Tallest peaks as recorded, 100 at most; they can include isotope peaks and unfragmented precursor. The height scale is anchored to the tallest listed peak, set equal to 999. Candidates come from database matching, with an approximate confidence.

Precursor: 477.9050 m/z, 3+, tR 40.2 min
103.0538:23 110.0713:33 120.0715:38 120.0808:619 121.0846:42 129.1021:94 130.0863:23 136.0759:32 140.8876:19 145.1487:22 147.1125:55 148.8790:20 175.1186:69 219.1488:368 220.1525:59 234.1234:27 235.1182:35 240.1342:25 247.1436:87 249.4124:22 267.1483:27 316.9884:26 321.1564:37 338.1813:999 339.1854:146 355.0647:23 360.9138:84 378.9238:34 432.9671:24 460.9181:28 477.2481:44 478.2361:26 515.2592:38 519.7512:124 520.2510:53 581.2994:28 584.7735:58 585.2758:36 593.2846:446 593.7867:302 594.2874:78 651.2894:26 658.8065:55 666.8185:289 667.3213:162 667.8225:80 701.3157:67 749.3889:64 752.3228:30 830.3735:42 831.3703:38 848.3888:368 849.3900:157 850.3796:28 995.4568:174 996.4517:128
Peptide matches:
- VFFGERDKDYR	99%
Modified residues: none; Molecular formula: C65H94N18O19; Theoretical neutral mass: 1430.6943 Da; Backbone bonds with an ion: 6 of 10; Taxon: Bacillus atrophaeus; Order not fixed by the main ion series: G4-D7, K8-D9
Peak annotations:
120.0808	imm F
121.0846	imm F iso1
136.0759	imm Y
175.1186	y1
219.1488	a2
220.1525	a2 iso1
247.1436	b2
321.1564	y2-17
338.1813	y2
339.1854	y2 iso1
515.2592	internal RDKD
519.7512	y8(2+)
520.2510	y8(2+) iso1
581.2994	y4
584.7735	y9-17(2+)
585.2758	y9-17(2+) iso1
593.2846	y9(2+)
593.7867	y9(2+) iso1
594.2874	y9(2+) iso2
666.8185	y10(2+)
667.3213	y10(2+) iso1
667.8225	y10(2+) iso2

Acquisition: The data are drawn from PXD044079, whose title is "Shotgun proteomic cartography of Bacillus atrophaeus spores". Sample: Bacillus atrophaeus ATCC 9372. Sample details: strain: ATCC 9372; material: spores; extract: SDS-PAGE single band, trypsin digest. The protein sample was treated with trypsin for digestion. MS used: Q Exactive HF.